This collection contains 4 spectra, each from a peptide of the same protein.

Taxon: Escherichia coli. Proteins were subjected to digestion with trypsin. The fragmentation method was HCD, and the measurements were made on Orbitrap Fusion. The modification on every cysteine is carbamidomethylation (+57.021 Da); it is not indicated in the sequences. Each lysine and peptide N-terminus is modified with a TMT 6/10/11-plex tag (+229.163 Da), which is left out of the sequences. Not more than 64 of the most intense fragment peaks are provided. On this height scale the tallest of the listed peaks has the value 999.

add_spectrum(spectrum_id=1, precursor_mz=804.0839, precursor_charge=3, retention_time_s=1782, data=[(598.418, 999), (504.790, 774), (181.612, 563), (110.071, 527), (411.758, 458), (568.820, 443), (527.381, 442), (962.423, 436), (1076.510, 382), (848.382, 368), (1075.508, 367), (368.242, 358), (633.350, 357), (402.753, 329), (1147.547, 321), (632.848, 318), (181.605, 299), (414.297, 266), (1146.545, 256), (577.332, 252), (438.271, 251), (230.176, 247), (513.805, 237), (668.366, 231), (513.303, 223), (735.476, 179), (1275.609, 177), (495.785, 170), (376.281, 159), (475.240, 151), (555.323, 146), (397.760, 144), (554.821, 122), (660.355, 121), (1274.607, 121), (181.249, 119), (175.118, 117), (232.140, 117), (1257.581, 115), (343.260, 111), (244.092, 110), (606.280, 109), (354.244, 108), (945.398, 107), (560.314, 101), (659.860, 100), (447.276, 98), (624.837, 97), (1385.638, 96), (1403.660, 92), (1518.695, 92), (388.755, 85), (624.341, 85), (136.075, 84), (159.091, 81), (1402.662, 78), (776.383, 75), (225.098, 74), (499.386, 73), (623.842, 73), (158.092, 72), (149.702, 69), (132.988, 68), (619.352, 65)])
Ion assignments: 175.12 y1; 232.14 y2; 475.24 y4; 606.28 y5; 848.38 y8; 962.42 y9; 1075.51 y10; 1146.55 y11; 1274.61 y12; 1402.66 y13; 343.26 b1; 414.30 b2; 527.38 b3; 598.42 b4; 735.48 b5; 368.24 b5^2; 411.76 b6^2; 447.28 b7^2; 504.79 b8^2; 568.82 b9^2; 632.85 b10^2; 668.37 b11^2; 158.09 y1-NH3; 945.40 y9-NH3; 1257.58 y12-NH3; 1385.64 y13-NH3; 402.75 b6-H2O^2; 438.27 b7-H2O^2; 495.79 b8-H2O^2; 560.31 b9-NH3^2; 623.84 b10-H2O^2; 624.34 b10-NH3^2; 659.86 b11-NH3^2; 499.39 a3; 225.10 internal HS; 244.09 internal DQ; 110.07 H immonium; 159.09 W immonium; 624.84 b10-NH3^2+i; 633.35 b10^2+i; 1076.51 y10+i; 1147.55 y11+i; 1275.61 y12+i; 1403.66 y13+i
Assignment: LAIAHSADQQALNGGQMGWGR (confidence 99%)

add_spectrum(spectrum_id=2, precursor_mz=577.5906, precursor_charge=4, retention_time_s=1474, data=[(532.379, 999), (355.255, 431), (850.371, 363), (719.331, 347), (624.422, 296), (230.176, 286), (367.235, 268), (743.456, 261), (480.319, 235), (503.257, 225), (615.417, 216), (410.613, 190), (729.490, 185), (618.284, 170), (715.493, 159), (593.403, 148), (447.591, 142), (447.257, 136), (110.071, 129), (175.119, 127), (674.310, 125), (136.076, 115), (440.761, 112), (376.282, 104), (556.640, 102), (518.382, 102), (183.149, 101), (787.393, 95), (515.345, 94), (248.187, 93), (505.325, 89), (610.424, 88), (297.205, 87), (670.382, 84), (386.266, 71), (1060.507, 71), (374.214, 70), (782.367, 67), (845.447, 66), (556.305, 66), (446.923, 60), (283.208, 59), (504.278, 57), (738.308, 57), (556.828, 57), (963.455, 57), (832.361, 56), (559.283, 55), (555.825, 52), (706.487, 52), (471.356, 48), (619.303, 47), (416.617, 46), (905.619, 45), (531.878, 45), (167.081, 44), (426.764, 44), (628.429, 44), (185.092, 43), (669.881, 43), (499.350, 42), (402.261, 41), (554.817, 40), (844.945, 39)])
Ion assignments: 175.12 y1; 374.21 y3; 503.26 y4; 618.28 y5; 719.33 y6; 850.37 y7; 963.46 y8; 1060.51 y9; 367.24 b1; 480.32 b2; 593.40 b3; 297.21 b3^2; 706.49 b4; 532.38 b5^2; 355.26 b5^3; 624.42 b7^2; 416.62 b7^3; 729.49 b9^2; 832.36 y7-H2O; 615.42 b7-H2O^2; 167.08 internal PS-H2O; 185.09 internal PS; 471.36 internal LK; 110.07 H immonium
Assignment: HILLKPSPIMTDEQAR (confidence 99%)

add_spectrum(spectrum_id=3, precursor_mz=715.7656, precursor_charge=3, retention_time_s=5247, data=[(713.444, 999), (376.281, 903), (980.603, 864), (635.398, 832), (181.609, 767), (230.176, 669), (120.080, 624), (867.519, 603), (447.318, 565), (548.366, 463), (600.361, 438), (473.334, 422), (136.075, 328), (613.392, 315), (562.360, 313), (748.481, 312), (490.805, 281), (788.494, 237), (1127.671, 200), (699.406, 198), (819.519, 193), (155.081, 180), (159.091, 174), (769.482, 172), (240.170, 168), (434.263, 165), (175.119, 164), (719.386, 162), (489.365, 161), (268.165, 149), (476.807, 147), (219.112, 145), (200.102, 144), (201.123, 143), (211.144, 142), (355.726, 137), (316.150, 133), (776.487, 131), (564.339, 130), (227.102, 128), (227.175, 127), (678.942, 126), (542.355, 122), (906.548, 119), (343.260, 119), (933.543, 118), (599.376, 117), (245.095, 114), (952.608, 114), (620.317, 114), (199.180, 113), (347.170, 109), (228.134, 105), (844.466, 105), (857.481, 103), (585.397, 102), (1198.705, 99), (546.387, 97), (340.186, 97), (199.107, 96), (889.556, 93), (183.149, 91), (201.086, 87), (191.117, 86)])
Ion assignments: 376.28 y1; 447.32 y2; 548.37 y3; 635.40 y4; 748.48 y5; 819.52 y6; 343.26 b1; 600.36 b3; 713.44 b4; 867.52 b6; 980.60 b7; 1127.67 b8; 1198.71 b9; 952.61 a7; 155.08 internal PG; 183.15 internal LP-CO; 191.12 internal FA-CO; 200.10 internal AQ; 201.12 internal LS; 211.14 internal LP; 219.11 internal FA; 268.17 internal LPG; 340.19 internal ELP; 120.08 F immonium
Assignment: IQELPGIFAQALSTAK (confidence 99%)

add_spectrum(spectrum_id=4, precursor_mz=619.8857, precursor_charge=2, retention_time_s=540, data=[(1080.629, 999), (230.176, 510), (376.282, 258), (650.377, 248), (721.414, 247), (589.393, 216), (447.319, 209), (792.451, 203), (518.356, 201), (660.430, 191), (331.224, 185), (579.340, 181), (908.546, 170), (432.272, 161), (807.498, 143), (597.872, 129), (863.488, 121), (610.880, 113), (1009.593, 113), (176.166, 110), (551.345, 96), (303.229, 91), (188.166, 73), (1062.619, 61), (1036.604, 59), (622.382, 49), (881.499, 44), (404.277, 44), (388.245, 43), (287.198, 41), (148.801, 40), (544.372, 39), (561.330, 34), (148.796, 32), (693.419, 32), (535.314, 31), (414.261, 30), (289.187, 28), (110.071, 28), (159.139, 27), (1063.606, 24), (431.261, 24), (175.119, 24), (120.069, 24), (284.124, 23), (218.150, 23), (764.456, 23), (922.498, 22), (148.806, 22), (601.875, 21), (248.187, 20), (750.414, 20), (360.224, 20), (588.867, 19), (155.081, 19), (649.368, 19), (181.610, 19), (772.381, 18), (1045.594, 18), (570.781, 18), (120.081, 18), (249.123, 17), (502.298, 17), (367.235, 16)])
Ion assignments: 376.28 y1; 447.32 y2; 518.36 y3; 589.39 y4; 660.43 y5; 807.50 y6; 908.55 y7; 331.22 b1; 432.27 b2; 579.34 b3; 650.38 b4; 721.41 b5; 792.45 b6; 863.49 b7; 414.26 b2-H2O; 561.33 b3-H2O; 303.23 a1; 404.28 a2; 551.35 a3; 622.38 a4; 693.42 a5; 764.46 a6; 610.88 parent-H2O^2; 120.08 F immonium
Assignment: TTFAAAAK (confidence 99%)

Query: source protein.
Chaperone SurA (surA, P0ABZ8).

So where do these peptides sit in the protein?
LAIAHSADQQALNGGQMGWGR (215-235), IQELPGIFAQALSTAK (236-251), HILLKPSPIMTDEQAR (289-304), TTFAAAAK (319-326).

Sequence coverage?
The protein has 428 residues and they cover 61 of them (14%).